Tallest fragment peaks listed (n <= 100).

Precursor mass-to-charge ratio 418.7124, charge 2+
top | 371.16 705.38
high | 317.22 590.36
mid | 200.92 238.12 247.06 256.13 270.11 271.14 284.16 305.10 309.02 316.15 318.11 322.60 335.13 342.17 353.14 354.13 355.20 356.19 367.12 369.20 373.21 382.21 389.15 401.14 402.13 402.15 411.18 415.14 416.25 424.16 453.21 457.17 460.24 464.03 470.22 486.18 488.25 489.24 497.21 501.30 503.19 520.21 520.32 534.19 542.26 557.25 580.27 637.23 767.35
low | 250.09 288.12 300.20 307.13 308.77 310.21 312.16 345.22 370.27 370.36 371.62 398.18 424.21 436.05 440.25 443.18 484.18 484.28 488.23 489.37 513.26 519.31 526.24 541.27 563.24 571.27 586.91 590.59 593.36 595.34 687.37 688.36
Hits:
* MDATTVAK - highly likely, 95%
Modified residues: none | Elemental formula: C34H61N9O13S | Precursor error: -0.8 ppm | Explained intensity: 32% | Backbone bonds with an ion: 4 of 7 | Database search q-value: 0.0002 | From protein: DUF3126 domain-containing protein (CCNA_02732, A0A0H3C9V5) | Protein positions: 1-8 | Organism: Caulobacter vibrioides | Precursor neutral mass: 835.410 Da
Peak annotations: {"int(DAT-18)": 270.11, "int(DAT)": 288.12, "y3": 317.22, "b3": 318.11, "int(ATTV)": 373.21, "y5-18": 501.30, "y5": 519.31, "b5": 520.21, "y6": 590.36, "y7-18": 687.37, "y7-17": 688.36, "y7": 705.38}

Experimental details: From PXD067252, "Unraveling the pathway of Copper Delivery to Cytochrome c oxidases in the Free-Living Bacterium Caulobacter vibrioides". Species of origin: Caulobacter vibrioides NA1000. Sample conditions: strain: NA1000; material: whole cells. For digestion, trypsin was used. Mass spectrometer used: timsTOF Pro.